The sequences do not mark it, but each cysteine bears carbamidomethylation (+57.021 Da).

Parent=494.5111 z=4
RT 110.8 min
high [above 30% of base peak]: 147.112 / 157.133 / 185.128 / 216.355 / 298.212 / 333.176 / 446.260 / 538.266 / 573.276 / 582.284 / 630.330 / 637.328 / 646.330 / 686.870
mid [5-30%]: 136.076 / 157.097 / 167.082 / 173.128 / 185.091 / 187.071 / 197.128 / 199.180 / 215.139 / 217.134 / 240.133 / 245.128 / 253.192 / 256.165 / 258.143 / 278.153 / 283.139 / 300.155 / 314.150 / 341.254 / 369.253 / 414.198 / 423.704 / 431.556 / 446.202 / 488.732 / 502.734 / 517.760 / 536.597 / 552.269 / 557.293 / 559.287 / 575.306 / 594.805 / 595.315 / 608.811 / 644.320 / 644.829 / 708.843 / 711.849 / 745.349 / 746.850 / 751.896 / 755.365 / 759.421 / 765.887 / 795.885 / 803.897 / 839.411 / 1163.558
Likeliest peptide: unidentified
Neutral mass: 1974.015 Da

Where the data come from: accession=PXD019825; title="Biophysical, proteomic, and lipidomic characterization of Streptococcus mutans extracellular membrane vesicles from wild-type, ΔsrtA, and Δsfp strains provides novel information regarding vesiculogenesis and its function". The biological material was derived from Streptococcus mutans serotype C. Recorded for this sample: material: cytoplasmic membrane; medium: Terleckyj defined medium; genotype: srtA deletion. Peptides were produced with trypsin as the protease. Acquired on Q Exactive HF.